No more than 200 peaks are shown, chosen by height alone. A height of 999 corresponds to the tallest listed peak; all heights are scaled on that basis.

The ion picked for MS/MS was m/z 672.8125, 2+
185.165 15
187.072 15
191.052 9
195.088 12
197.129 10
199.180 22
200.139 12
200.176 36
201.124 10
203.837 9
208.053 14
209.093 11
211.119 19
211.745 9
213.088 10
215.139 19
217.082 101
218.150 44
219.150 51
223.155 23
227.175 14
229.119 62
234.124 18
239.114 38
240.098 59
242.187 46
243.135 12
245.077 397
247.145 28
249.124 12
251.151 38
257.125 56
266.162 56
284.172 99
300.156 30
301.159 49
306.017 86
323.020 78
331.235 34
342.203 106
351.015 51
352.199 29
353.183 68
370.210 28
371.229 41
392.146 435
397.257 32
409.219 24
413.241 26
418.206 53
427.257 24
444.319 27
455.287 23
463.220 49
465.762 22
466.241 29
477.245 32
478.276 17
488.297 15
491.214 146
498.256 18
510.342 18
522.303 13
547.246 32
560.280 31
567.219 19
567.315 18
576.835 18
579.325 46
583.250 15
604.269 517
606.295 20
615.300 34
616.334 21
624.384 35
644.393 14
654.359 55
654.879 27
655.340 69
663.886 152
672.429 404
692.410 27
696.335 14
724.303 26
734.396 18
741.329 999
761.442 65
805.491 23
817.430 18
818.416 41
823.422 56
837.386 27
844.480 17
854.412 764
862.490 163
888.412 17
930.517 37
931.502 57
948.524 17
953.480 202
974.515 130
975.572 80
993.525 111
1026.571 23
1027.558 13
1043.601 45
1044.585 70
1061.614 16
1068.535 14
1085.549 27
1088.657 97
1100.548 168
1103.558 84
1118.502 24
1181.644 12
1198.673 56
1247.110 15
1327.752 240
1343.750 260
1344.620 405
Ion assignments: 418.21 is y3, 547.25 is y4, 604.27 is y5, 741.33 is y6, 854.41 is y7, 953.48 is y8, 477.25 is y8 2+, 1100.55 is y9, 615.30 is y10 2+, 245.08 is b2, 392.15 is b3, 491.21 is b4, 724.30 is y6-NH3, 837.39 is y7-NH3, 606.30 is y10-H2O 2+, 217.08 is a2, 463.22 is a4, 1344.62 is precursor, 187.07 is GE internal, 195.09 is HG internal, 219.15 is FV-CO internal, 223.16 is LH-CO internal, 247.15 is FV internal, 251.15 is LH internal
Peptide candidates:
* DEFVLHGENER [99%]
Modified residues: none
Chemical formula: C57H85N17O21
Backbone bonds with an ion: 8 of 10
From protein: DNA-directed RNA polymerase I subunit RPA49 (RPA49, Q01080)
Residues whose order the peaks leave open: N9-R11

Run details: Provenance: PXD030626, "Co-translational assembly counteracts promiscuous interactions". organism=Saccharomyces cerevisiae. Conditions of this sample: material: affinity pull-down eluate. The sample was digested using trypsin. Instrument | Orbitrap Fusion Lumos. These are deconvoluted peaks, so an ion of higher charge, the precursor included, can appear at its 1+ m/z.